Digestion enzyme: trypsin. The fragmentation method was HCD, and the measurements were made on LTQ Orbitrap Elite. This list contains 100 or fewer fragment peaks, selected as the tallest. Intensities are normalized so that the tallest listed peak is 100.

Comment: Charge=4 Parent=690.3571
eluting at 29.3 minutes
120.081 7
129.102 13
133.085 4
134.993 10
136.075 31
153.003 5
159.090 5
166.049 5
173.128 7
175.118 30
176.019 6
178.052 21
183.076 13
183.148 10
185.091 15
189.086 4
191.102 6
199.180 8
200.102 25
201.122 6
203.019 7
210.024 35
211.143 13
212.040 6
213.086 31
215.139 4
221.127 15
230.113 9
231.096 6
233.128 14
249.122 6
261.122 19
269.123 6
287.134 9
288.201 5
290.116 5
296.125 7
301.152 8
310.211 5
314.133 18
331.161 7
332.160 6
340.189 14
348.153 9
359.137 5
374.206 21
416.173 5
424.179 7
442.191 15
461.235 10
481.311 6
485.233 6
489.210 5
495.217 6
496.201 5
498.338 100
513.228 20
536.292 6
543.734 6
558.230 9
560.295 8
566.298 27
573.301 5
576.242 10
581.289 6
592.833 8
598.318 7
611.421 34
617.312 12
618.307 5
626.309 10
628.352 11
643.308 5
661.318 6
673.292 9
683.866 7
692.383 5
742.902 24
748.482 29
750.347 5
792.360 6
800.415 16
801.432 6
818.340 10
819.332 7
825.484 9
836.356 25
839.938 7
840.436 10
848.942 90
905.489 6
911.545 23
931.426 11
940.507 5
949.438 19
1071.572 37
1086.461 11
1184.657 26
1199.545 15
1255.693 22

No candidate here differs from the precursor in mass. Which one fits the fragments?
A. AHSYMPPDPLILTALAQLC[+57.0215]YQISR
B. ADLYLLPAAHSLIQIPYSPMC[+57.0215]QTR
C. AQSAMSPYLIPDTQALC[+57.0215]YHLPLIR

C (AQSAMSPYLIPDTQALC[+57.0215]YHLPLIR). How many b and y ions match? 1 for A, 4 for B and 25 for C.

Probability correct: 0.99
Peak labels: 136.075 is imm(Y), 175.118 is y1, 183.076 is b2-NH3, 183.148 is IP-CO internal, 185.091 is SP internal, 200.102 is b2, 211.143 is IP internal, 213.086 is PD internal, 230.113 is TQ internal, 233.128 is PY-CO internal, 261.122 is PY internal, 269.123 is b3-H2O, 287.134 is b3, 288.201 is y2, 290.116 is SAM internal, 296.125 is PDT-H2O internal, 301.152 is TQA internal, 314.133 is PDT internal, 348.153 is SPY internal, 374.206 is PYL internal, 416.173 is DTQA internal, 442.191 is PDTQ internal, 461.235 is SPYL internal, 481.311 is y4-NH3, 489.210 is b5, 498.338 is y4, 513.228 is PDTQA internal, 536.292 is y8²⁺, 558.230 is b6-H2O, 566.298 is y14³⁺, 576.242 is b6, 592.833 is y9²⁺, 611.421 is y5, 626.309 is PDTQAL internal, 628.352 is y10²⁺, 673.292 is b7, 683.866 is y11-NH3²⁺, 692.383 is y11²⁺, 742.902 is y12²⁺, 748.482 is y6, 800.415 is y13²⁺, 818.340 is b8-H2O, 819.332 is b8-NH3, 836.356 is b8, 839.938 is y14-H2O²⁺, 840.436 is y14-NH3²⁺, 848.942 is y14²⁺, 905.489 is y15²⁺, 911.545 is y7, 931.426 is b9-H2O, 949.438 is b9, 1071.572 is y8, 1184.657 is y9, 1255.693 is y10